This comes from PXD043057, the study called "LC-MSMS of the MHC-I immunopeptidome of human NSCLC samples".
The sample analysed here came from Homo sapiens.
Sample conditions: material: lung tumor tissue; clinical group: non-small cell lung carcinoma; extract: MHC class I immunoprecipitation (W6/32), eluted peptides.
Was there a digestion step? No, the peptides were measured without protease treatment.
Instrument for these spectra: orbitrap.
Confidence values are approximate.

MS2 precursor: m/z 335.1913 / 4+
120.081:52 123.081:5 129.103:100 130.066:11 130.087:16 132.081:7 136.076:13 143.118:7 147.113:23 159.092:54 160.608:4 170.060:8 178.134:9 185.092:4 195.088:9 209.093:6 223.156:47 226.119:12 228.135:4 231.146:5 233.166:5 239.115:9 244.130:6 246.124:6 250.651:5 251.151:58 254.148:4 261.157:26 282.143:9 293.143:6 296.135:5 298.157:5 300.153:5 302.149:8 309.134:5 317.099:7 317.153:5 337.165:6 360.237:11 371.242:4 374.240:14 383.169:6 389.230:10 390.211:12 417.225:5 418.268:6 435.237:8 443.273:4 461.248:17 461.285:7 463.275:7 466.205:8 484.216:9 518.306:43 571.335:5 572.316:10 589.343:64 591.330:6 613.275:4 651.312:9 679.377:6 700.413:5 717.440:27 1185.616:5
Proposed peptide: HLPSWKAGTGRK
Assignment confidence: 99%
Chemical formula: C60H96N20O15
Calculated monoisotopic mass: 1336.7364 Da
Bond coverage: 8 of 11
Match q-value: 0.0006
Protein's organism: Homo sapiens
Observed mass: 1336.736 Da
Residues the ladder does not order: H1-L2, P3-S4, G10-R11
Marked peaks:
y1	147.113
y3	360.237
y4	461.285
y4²⁺	231.146
y5	518.306
y6	589.343
y7	717.440
b2	251.151
b4	435.237
y1-H2O	129.103
y1-NH3	130.087
y4-H2O	443.273
y5-H2O²⁺	250.651
y6-H2O	571.335
y6-NH3	572.316
y7-NH3	700.413
b4-H2O	417.225
a2	223.156
internal PS	185.092
imm W	159.092
Likely also present: STHGTFLNK (3+, m/z 335.51): y2 261.157, y3 374.240, b4 383.169, b5 484.216, y6 679.377